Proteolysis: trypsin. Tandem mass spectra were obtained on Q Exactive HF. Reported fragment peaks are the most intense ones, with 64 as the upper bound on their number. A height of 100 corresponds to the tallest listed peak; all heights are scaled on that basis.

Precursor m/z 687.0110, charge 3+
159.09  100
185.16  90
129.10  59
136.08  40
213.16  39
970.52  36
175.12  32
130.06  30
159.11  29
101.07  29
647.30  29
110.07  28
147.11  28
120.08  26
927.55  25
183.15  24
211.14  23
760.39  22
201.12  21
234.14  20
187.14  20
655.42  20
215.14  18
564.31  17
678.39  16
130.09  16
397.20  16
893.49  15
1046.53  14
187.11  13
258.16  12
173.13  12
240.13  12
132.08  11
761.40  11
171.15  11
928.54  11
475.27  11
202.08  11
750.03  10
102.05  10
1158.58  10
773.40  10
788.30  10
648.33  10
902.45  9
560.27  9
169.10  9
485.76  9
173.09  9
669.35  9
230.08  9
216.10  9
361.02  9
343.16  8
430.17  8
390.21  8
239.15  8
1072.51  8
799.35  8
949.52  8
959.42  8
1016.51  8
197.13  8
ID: LVEYHQM[Oxidation]TAPLISYYSK
Certainty: firm
Competing matches: none
Mods: oxidation on M7
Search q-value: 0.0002
Measured neutral mass: 2058.011 Da
Fragment ions:
101.07	immonium Q
102.05	immonium E
110.07	immonium H
129.10	y1-H2O
130.09	y1-NH3
136.08	immonium Y
147.11	y1
185.16	a2
213.16	b2
234.14	y2
397.20	y3
430.17	internal EYH
485.76	y8 2+
560.27	y4
647.30	y5
760.39	y6
970.52	y8